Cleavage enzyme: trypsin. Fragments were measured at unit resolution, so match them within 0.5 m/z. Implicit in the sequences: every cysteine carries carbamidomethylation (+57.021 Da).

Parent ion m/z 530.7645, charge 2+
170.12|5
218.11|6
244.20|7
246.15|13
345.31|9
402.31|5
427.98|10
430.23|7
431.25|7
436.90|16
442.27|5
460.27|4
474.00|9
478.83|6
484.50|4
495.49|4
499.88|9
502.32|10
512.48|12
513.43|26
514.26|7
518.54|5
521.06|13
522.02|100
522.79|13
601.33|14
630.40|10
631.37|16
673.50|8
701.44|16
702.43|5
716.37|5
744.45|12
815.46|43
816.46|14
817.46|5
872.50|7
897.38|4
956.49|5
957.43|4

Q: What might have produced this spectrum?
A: NMNAQNQLK (99%)

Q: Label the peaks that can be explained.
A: 502.32 = y4; 630.40 = y5; 701.44 = y6; 815.46 = y7; 474.00 = y8++; 246.15 = b2; 431.25 = b4; 897.38 = b8-NH3; 218.11 = a2; 522.02 = precursor-H2O++; 702.43 = y6 13C; 816.46 = y7 13C

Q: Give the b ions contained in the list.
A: b2 and b4.

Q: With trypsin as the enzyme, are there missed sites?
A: Zero.

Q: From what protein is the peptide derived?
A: Heat shock 70 kDa protein 4L (A0A8W8KS31), residues 744 to 752 (shared; other genes: 2).

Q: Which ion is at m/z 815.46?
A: Peak m/z 815.46 -> y7: the last 7 residues (NAQNQLK), charge 1+.